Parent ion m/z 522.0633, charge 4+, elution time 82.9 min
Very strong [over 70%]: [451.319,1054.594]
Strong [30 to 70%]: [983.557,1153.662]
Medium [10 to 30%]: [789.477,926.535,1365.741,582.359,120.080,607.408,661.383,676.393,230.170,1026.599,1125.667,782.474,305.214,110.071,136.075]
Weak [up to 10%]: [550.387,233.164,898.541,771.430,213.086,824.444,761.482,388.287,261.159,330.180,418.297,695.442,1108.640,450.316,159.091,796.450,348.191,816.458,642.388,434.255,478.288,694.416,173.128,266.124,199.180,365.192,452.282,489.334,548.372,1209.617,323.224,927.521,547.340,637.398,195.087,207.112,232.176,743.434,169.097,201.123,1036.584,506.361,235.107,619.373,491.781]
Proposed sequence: [+304.2071]-GSGLGLHGAVPDIGVK[+304.2071]
How sure: confident
Could also be: nothing close
Precursor error: +0.1 ppm
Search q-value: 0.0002
Source protein: AHNAK nucleoprotein (Ahnak, E9Q616)
Position in protein: 5302-5317
Species: Mus musculus
Precursor neutral mass: 2084.224 Da
Labelled peaks:
m/z 451.319: y1 +K[+304.2071]
m/z 550.387: y2 +V
m/z 607.408: y3 +G
m/z 619.373: b4
m/z 676.393: b5 +G
m/z 789.477: b6 +L
m/z 926.535: b7 +H
m/z 983.557: b8 +G
m/z 1054.594: b9 +A
m/z 1153.662: b10 +V
m/z 1365.741: b12 +PD
m/z 1036.584: b9-H2O
m/z 478.288: a3
m/z 761.482: a6
m/z 898.541: a7
m/z 1026.599: a9
m/z 1125.667: a10
m/z 195.087: internal HG
m/z 213.086: internal PD
m/z 266.124: internal HGA
m/z 365.192: internal GLHG
m/z 110.071: imm. H
m/z 305.214: tag ion

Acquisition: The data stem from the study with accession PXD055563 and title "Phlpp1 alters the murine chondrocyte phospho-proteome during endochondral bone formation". The sample derives from Mus musculus. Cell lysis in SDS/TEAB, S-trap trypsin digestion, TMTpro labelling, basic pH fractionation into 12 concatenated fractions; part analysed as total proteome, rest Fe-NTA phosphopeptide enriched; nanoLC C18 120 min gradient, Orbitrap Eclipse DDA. Conditions of this sample: material: chondrocytes; extract: total protein (unenriched); fraction: 11. Digest: trypsin.